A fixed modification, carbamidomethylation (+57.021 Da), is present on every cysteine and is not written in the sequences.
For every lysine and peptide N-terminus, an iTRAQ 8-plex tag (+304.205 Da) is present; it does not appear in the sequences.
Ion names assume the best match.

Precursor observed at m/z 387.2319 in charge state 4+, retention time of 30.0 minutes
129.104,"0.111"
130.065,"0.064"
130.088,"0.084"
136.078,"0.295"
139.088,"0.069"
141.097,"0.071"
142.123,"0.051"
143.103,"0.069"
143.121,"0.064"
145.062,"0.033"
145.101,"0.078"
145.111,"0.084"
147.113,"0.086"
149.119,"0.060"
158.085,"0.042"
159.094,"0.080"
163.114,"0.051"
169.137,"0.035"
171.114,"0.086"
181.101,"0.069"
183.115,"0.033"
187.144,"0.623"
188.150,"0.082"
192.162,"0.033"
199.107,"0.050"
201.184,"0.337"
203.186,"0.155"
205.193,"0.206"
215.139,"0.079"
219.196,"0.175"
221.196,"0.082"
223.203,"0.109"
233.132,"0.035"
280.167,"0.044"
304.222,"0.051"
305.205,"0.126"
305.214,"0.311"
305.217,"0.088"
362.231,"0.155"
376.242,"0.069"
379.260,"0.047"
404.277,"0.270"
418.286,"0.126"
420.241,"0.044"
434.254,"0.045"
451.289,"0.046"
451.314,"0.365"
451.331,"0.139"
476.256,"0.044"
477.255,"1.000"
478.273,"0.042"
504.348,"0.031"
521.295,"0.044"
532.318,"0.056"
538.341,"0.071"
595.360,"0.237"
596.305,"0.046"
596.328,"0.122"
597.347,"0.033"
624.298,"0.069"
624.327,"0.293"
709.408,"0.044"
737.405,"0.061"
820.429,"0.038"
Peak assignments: 451.314 y1 +K, 538.341 y2 +S, 595.360 y3 +G, 362.231 b1 +G, 477.255 b2 +D, 624.327 b3 +F, 737.405 b4 +I, 596.328 a3, 709.408 a4
Peptide candidates:
  GDFITIGSK [99%]
PTMs: only the fixed ones
Elemental formula: C56[13C]14H116N16[15N]2O20
Monoisotopic mass: 1544.9024 Da
Precursor mass error: -2.5 ppm
Share of listed intensity explained: 30%
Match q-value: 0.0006
Source protein: Acylglycerol kinase, mitochondrial (AGK, A0ABI7YVQ5)
Observed mass: 1544.898 Da
Order not shown by the fragments: T5-I6

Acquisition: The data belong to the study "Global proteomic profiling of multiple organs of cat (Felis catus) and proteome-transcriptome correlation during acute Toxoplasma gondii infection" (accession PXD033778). Taxonomy: Felis catus. The peptides come from proteins digested with trypsin. Instrument: TripleTOF 5600.